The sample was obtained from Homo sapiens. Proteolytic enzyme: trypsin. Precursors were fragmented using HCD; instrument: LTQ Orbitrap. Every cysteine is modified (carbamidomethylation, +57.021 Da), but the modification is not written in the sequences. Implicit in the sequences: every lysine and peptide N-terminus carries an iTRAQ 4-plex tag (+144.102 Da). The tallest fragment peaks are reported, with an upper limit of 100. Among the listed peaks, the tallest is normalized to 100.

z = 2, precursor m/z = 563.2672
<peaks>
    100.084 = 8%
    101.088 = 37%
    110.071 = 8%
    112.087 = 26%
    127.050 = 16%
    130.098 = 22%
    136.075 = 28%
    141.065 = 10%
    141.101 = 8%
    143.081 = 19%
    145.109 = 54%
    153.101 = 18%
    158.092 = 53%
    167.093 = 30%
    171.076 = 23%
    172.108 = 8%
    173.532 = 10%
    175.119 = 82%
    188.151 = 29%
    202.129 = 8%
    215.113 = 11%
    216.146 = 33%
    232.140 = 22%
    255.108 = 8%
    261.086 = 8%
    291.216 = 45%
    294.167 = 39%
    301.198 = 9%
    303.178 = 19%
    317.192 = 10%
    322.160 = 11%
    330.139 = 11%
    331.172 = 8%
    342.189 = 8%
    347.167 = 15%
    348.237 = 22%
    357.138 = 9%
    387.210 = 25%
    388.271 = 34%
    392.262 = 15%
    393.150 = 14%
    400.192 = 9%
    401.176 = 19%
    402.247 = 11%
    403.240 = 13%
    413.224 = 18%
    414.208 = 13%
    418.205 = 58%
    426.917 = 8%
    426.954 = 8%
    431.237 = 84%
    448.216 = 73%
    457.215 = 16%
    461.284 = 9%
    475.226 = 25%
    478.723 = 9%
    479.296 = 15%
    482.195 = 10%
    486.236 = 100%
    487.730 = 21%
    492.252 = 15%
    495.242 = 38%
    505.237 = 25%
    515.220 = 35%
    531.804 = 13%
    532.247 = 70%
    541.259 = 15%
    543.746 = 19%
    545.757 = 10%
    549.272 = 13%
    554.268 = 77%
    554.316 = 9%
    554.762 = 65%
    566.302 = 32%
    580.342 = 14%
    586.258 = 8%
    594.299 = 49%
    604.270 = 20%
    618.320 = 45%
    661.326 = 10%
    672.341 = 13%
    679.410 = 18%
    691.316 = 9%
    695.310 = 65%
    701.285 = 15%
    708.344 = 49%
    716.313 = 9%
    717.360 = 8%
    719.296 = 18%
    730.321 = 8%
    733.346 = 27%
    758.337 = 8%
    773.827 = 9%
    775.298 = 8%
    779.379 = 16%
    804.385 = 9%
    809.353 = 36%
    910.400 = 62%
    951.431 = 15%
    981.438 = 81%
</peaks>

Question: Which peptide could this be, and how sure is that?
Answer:
* ATNYNAGDR, very likely, 90%

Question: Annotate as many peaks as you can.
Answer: 112.09 = imm R-NH3, 136.08 = imm Y, 145.11 = intact tag, 158.09 = y1-NH3, 175.12 = y1, 188.15 = a1, 216.15 = b1, 317.19 = b2, 330.14 = y3-NH3, 347.17 = y3, 400.19 = y4-H2O, 401.18 = y4-NH3, 403.24 = a3, 413.22 = b3-H2O, 414.21 = b3-NH3, 418.21 = y4, 431.24 = b3, 515.22 = y5-NH3, 532.25 = y5, 554.27 = prec-H2O²⁺, 554.76 = prec-NH3²⁺, 566.30 = a4, 594.30 = b4, 691.32 = b5-NH3, 695.31 = y6, 708.34 = b5, 779.38 = b6, 809.35 = y7, 910.40 = y8, 951.43 = b8

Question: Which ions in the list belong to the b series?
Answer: b1, b2, b3, b4, b5, b6 and b8.